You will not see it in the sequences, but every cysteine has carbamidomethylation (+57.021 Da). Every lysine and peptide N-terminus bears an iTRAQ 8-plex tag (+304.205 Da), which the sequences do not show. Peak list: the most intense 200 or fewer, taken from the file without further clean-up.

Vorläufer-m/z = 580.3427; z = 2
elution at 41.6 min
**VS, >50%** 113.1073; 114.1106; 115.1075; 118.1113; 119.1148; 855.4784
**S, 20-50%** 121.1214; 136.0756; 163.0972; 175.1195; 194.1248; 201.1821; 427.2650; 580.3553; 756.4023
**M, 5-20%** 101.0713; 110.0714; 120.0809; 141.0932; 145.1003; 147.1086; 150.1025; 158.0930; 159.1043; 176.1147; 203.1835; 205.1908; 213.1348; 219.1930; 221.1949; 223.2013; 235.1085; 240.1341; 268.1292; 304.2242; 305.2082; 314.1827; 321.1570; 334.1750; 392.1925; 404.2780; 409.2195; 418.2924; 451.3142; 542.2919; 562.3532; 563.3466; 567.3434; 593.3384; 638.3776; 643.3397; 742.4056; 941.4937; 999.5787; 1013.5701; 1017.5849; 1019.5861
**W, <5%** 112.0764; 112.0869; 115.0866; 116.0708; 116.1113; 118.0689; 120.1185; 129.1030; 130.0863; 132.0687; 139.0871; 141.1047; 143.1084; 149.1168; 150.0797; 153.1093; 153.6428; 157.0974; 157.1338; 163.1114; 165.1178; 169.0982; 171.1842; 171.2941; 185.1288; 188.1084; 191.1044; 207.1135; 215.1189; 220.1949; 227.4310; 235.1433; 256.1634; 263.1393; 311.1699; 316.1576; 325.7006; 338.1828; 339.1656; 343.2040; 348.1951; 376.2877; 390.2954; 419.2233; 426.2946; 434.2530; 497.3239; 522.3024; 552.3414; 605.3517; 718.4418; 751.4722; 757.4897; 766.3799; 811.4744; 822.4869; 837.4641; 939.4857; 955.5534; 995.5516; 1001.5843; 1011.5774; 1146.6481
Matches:
1. VYALAYR (prob. 99%)
Molecular formula: C48[13C]7H86N13[15N]O13 | Bonds covered: 6 of 6 | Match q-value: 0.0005 | Measured neutral mass: 1158.671 Da
Labelled peaks: 112.0869 Imm-R-17, 113.1073 reporter ion, 114.1106 reporter ion, 115.1075 reporter ion, 116.1113 reporter ion, 118.1113 reporter ion, 119.1148 reporter ion, 120.1185 reporter ion, 121.1214 reporter ion, 136.0756 Imm-Y, 158.0930 y1-17, 175.1195 y1, 256.1634 internal ALA, 321.1570 y2-17, 338.1828 y2, 376.2877 a1, 392.1925 y3-17, 404.2780 b1, 409.2195 y3, 522.3024 y4, 567.3434 b2, 593.3384 y5, 638.3776 b3, 751.4722 b4, 756.4023 y6, 822.4869 b5

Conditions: Taxonomy: Capra hircus. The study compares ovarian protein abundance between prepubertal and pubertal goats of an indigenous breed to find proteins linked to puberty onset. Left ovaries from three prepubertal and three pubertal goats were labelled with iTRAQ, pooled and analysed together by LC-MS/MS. Sample details: strain: Anhui white goat; material: ovary; itraq mix: prepubertal and pubertal ovaries. Proteins were proteolysed with trypsin. MS/MS acquired on Q Exactive HF.